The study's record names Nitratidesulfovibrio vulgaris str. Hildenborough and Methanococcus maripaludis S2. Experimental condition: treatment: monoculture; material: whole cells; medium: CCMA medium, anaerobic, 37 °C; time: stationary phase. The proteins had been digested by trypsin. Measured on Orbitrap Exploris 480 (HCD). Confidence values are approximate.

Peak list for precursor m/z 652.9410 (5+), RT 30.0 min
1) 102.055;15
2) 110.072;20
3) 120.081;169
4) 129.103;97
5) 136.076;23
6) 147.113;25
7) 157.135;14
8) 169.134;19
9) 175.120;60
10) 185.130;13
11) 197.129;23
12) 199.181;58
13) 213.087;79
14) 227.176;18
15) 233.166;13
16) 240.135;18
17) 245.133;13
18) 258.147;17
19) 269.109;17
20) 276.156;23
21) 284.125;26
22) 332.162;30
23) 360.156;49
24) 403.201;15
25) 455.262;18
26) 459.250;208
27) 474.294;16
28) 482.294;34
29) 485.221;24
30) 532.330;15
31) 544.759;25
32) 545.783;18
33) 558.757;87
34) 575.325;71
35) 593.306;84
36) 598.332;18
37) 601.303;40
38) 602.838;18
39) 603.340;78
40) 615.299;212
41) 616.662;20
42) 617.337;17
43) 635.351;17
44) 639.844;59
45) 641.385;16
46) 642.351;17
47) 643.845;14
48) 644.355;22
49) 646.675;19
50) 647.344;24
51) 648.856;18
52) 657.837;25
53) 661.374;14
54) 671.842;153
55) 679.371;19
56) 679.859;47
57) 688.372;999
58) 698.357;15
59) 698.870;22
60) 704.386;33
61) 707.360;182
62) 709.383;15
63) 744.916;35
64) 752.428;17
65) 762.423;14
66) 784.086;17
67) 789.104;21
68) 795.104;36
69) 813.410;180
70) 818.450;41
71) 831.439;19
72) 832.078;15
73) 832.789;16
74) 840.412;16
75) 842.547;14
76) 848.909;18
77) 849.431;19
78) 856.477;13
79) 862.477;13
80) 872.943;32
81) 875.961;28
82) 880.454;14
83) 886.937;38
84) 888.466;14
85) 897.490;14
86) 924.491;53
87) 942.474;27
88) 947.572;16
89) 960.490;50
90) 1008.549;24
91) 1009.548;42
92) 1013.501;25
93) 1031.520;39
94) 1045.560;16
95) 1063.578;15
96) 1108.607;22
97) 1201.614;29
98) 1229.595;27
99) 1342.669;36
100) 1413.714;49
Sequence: MHSHPLHEFLIAPDFIPEADRVEYIKR (confidence 99%)
Mods: none; Error: +2.6 ppm; Intensity explained: 64%; Backbone bonds with an ion: 14 of 26; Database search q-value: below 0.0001; From protein: Coenzyme F420 hydrogenase subunit alpha (frcA, Q6LZ09); Position in protein: 103-129; Organism: Methanococcus maripaludis
Fragment ions: 175.120 y1, 482.294 y7++, 575.325 y9++, 639.844 y10++, 688.372 y11++, 459.250 y11+++, 744.916 y12++, 818.450 y13++, 875.961 y14++, 924.491 y15++, 616.662 y15+++, 269.109 b2, 485.221 b8++, 558.757 b9++, 1229.595 b10, 615.299 b10++, 1342.669 b11, 671.842 b11++, 1413.714 b12, 707.360 b12++, 886.937 b15++, 679.371 y11-H2O++, 679.859 y11-NH3++, 698.357 b12-H2O++, 157.135 int(IA-CO), 185.130 int(IA), 199.181 int(LI-CO), 213.087 int(PD), 227.176 int(LI), 284.125 int(APD), 360.156 int(PDF), 102.055 immonium E, 110.072 immonium H, 120.081 immonium F, 136.076 immonium Y